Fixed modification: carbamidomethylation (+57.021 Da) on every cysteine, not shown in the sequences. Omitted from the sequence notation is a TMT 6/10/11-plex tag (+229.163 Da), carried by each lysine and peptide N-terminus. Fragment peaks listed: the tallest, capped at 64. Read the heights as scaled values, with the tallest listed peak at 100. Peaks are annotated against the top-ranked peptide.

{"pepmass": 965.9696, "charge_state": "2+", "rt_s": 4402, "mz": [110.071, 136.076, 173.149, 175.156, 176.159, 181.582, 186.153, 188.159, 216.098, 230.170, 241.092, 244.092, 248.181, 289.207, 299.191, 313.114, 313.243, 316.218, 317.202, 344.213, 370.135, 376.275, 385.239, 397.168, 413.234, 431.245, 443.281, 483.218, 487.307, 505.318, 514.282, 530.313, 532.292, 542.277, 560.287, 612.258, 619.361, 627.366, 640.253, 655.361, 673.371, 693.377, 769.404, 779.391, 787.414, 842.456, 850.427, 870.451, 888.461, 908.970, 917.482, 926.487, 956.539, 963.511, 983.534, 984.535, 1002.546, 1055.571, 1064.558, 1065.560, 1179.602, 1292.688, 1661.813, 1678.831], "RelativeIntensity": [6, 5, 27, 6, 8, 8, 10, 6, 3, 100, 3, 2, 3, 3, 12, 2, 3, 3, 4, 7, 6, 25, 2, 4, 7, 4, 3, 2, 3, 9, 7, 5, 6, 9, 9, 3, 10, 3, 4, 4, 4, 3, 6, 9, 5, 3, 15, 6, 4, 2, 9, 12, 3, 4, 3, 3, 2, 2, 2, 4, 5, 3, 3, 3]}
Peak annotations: y1+ = 376.28; y2+ = 505.32; y3+ = 619.36; y4+ = 779.39; y5+ = 850.43; y6+ = 963.51; y7+ = 1064.56; b1+ = 397.17; b3+ = 640.25; y2-H2O+ = 487.31; b2-H3PO4+ = 413.23; b3-H3PO4+ = 542.28; b4-H3PO4+ = 655.36; b5-H3PO4+ = 769.40; b6-H3PO4+ = 870.45; b7-H3PO4+ = 983.53; a2+ = 483.22; a3+ = 612.26; intact tag = 230.17; b7-H3PO4+ M+1 = 984.54
Call: S(ph)NELNTIACNEK
Confidence: 80%
Could also be: SNELNT(ph)IACNEK (15%)
The peaks do not settle the modification site.
Protein match: Uncharacterized protein (PF3D7_1451200, Q8IKW4) | Residues: 62-73 | Species: Plasmodium falciparum

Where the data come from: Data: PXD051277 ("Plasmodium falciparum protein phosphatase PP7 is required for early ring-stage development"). Organism: Plasmodium falciparum 3D7. Experimental condition: strain: 3D7 DiCre PP7-HA:loxP; material: schizonts (saponin-lysed parasite pellet); medium: RPMI 1640 with Albumax II in human erythrocytes; extract: SMOAC phosphopeptide enrichment, basic reversed-phase fractionation; tmt channels: vehicle (DMSO) vs rapamycin-induced PP7 disruption, 5 each; fraction: fraction 4. The protein sample was treated with trypsin for digestion. The measurements used Orbitrap Eclipse as the mass spectrometer and HCD for fragmentation.